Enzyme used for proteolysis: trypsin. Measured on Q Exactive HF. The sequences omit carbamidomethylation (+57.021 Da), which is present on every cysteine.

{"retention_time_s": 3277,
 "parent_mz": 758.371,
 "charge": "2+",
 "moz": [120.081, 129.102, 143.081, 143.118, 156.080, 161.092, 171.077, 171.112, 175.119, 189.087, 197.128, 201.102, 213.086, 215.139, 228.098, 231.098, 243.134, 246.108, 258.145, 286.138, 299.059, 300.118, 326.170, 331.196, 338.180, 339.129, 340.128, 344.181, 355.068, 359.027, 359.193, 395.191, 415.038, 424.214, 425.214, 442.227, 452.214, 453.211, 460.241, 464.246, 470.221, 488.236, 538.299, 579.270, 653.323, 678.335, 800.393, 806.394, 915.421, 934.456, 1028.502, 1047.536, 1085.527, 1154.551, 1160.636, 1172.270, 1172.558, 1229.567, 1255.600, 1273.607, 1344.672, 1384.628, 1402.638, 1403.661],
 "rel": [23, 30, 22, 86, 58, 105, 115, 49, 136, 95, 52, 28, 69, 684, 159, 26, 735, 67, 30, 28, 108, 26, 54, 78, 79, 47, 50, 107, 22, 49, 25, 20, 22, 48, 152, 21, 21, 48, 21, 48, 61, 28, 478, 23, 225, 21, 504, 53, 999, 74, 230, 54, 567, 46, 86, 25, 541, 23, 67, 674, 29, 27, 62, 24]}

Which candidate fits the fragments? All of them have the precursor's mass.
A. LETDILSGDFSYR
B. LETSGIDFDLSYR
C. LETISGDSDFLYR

Answer: B
Matched b and y fragment ions: 8 for A, 15 for B and 9 for C.

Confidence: 99%
Labelled peaks: 915.42 (y7), 243.13 (b2), 215.14 (a2), 1273.61 (y11), 1085.53 (y9), 1172.56 (y10), 800.39 (y6), 538.30 (y4), 1028.50 (y8), 653.32 (y5), 228.10 (TSG-H2O internal), 425.21 (y3), 175.12 (y1), 171.08 (TS-H2O internal), 344.18 (b3), 161.09 (TS-CO internal), 189.09 (TS internal), 143.12 (GI-CO internal), 338.18 (y2), 213.09 (ET-H2O internal), 246.11 (TSG internal), 1255.60 (y11-H2O), 1402.64 (y12), 470.22 (b5-H2O), 326.17 (b3-H2O), 171.11 (GI internal), 1154.55 (y10-H2O), 258.15 (SGI internal), 488.24 (b5), 286.14 (GID internal), 1384.63 (y12-H2O), 231.10 (ET internal), 359.19 (TSGI internal), 120.08 (immonium F), 460.24 (a5)